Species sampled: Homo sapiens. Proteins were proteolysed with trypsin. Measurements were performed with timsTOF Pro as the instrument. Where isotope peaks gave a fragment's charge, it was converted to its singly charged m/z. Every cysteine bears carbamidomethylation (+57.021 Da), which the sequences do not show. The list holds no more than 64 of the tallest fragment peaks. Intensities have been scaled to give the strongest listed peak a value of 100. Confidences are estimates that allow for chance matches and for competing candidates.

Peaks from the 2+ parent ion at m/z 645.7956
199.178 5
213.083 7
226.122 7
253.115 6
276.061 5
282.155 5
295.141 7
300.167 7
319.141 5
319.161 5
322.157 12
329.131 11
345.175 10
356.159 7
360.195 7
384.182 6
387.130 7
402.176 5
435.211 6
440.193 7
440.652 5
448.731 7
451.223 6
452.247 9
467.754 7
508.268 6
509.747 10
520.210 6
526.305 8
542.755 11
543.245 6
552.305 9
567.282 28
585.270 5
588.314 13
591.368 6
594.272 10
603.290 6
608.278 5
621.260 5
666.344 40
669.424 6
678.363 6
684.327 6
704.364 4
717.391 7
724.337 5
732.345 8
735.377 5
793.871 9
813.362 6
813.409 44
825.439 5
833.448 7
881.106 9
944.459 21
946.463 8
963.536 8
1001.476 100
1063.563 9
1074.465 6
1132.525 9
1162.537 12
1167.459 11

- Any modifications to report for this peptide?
  No, there is none to report.

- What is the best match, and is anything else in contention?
  SAMGMFVDAFSK
Probability correct: 0.99

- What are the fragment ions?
    329.13 b(4)-H2O
  452.25 y(4)
  567.28 y(5)
  666.34 y(6)
  813.41 y(7)
  944.46 y(8)
  1001.48 y(9)
  1132.53 y(10)

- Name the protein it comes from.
  Exocyst complex component 8 (EXOC8, Q8IYI6), residues 495 to 506.

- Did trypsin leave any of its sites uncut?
  There are none.

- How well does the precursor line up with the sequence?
  The calculated m/z is 645.7965, so the error is -1.4 ppm.

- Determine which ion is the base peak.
  For m/z 1001.476, the assignment is y(9): the last 9 residues (GMFVDAFSK), charge 1+.